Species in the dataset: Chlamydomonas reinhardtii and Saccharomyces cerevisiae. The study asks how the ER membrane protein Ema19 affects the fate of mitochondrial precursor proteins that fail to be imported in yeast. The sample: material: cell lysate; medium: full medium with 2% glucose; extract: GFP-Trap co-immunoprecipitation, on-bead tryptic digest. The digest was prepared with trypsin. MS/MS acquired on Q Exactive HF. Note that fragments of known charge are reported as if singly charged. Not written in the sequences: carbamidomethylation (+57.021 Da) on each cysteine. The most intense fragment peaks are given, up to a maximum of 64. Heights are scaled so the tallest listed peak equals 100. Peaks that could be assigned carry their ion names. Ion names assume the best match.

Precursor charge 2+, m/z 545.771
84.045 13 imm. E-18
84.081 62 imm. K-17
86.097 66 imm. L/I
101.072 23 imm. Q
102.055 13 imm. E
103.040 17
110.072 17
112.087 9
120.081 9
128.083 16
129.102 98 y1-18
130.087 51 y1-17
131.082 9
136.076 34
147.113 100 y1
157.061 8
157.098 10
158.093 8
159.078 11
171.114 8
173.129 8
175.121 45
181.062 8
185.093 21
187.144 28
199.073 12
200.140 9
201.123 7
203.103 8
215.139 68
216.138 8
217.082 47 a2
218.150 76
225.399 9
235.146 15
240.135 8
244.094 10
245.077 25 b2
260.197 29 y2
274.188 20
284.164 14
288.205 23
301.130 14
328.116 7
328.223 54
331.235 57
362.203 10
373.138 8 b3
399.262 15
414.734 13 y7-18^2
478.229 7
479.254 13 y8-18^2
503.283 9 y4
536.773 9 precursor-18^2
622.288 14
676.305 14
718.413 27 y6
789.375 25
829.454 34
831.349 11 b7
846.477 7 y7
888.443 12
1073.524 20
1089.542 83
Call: DEQSKNELK - 0.98
Elemental formula: C44H75N13O19
Share of listed intensity explained: 40%
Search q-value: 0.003
From protein: Small ribosomal subunit protein uS9A (RPS16A, P0CX51)
Location: 98-106
Peptide ends: one end was not made by the enzyme
Residues the ladder does not order: D1-E2, S4-K5, N6-E7